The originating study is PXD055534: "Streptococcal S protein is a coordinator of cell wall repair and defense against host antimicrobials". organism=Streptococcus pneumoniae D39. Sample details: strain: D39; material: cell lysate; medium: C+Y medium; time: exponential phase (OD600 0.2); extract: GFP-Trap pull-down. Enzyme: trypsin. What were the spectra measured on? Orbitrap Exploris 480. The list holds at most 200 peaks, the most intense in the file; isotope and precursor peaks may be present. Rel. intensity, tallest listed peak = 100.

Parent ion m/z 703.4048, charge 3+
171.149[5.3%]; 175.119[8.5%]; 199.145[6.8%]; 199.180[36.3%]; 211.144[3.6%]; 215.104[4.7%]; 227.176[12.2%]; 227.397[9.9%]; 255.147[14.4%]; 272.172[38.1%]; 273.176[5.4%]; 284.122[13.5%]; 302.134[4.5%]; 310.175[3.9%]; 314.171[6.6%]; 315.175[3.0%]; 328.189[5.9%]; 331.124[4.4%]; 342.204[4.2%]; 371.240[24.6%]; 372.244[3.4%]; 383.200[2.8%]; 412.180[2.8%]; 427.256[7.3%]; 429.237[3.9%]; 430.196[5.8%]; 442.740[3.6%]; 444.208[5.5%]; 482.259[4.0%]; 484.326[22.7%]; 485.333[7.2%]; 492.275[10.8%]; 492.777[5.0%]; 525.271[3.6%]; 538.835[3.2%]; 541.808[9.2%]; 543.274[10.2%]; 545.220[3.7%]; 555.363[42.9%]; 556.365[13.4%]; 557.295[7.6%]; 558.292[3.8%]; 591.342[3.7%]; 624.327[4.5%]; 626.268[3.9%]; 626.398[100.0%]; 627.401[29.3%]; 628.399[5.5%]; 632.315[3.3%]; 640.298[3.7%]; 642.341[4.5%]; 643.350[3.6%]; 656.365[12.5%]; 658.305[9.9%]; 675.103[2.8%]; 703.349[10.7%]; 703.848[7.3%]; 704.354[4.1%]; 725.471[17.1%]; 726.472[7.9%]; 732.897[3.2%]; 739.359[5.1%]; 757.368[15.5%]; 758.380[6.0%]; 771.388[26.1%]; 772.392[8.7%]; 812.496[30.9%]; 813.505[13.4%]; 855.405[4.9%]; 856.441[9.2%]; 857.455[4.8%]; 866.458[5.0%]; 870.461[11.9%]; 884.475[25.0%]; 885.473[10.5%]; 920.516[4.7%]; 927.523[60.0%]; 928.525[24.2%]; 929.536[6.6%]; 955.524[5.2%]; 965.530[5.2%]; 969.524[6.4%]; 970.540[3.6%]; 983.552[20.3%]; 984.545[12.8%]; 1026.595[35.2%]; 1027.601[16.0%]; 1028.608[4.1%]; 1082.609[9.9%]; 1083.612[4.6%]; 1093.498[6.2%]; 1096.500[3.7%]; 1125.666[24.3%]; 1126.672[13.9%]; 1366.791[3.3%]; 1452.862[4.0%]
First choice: LIDSGAVDLVVVDSVAALVPR - secure, 99%
Modified residues: none
Elemental formula: C94H162N24O30
Matched intensity: 76%
Backbone bonds with an ion: 18 of 20
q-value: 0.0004
Stretches of unproven order: G5-A6
Peak assignments: 175.119 -> y1+, 272.172 -> y2+, 371.240 -> y3+, 484.326 -> y4+, 555.363 -> y5+, 626.398 -> y6+, 725.471 -> y7+, 812.496 -> y8+, 927.523 -> y9+, 1026.595 -> y10+, 1125.666 -> y11+, 1452.862 -> y14+, 227.176 -> b2+, 342.204 -> b3+, 429.237 -> b4+, 557.295 -> b6+, 656.365 -> b7+, 771.388 -> b8+, 884.475 -> b9+, 983.552 -> b10+, 1082.609 -> b11+, 255.147 -> y2-NH3+, 866.458 -> b9-H2O+, 965.530 -> b10-H2O+, 199.180 -> a2+, 171.149 -> int. VV-CO, 199.145 -> int. VV, 215.104 -> int. VD, 284.122 -> int. VDS-H2O, 302.134 -> int. VDS, 314.171 -> int. VVD, 328.189 -> int. VDL, 331.124 -> int. DSGA, 427.256 -> int. VDLV, 273.176 -> y2+ isotope, 315.175 -> int. VVD isotope, 372.244 -> y3+ isotope, 485.333 -> y4+ isotope, 556.365 -> y5+ isotope, 558.292 -> b6+ isotope, 627.401 -> y6+ isotope, 726.472 -> y7+ isotope, 772.392 -> b8+ isotope, 813.505 -> y8+ isotope, 885.473 -> b9+ isotope, 928.525 -> y9+ isotope, 929.536 -> y9+ 2nd isotope, 1027.601 -> y10+ isotope, 1028.608 -> y10+ 2nd isotope, 1083.612 -> b11+ isotope, 1126.672 -> y11+ isotope